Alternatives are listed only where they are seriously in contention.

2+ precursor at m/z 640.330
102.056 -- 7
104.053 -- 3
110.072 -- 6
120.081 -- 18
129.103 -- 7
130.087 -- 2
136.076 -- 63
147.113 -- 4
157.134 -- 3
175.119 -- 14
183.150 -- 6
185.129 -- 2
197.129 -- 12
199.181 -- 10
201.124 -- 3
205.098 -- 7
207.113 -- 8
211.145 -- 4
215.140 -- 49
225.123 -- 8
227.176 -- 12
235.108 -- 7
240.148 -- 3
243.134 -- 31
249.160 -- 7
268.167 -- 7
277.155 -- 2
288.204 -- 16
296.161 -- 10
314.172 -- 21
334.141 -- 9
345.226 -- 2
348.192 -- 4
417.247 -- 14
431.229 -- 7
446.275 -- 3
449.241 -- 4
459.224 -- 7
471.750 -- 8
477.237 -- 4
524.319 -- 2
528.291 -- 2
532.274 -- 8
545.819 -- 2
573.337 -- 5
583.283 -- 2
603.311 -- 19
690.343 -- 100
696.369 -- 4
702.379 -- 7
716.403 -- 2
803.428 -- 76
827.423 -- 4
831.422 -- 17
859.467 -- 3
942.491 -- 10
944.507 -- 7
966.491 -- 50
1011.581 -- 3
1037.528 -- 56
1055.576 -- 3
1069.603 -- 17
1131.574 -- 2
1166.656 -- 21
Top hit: ELAYLSADELR
ID confidence: 0.99
Monoisotopic mass: 1278.6456 Da | Intensity explained: 71% | Bond coverage: 9 of 10 | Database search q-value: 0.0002 | Observed mass: 1278.645 Da
Ions assigned: 102.056 = a1, 136.076 = immonium Y, 157.134 = int LA-CO, 175.119 = y1, 185.129 = int LA, 201.124 = int LS, 207.113 = int AY-CO, 215.140 = a2, 225.123 = b2-H2O, 235.108 = int AY, 243.134 = b2, 249.160 = int YL-CO, 277.155 = int YL, 288.204 = y2, 296.161 = b3-H2O, 314.172 = b3, 348.192 = int LAY, 417.247 = y3, 449.241 = a4, 459.224 = b4-H2O, 477.237 = b4, 532.274 = y4, 603.311 = y5, 690.343 = y6, 803.428 = y7, 966.491 = y8, 1037.528 = y9

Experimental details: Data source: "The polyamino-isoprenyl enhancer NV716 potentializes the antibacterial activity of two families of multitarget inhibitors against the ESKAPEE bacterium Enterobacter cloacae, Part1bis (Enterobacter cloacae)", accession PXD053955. Species: Enterobacter cloacae. Recorded for this sample: strain: ATCC 23355; material: cell lysate; extract: streptavidin enrichment of click-labelled proteins. The digest was prepared with trypsin. Acquired on Q Exactive Plus. Note that fragments of known charge are reported as if singly charged.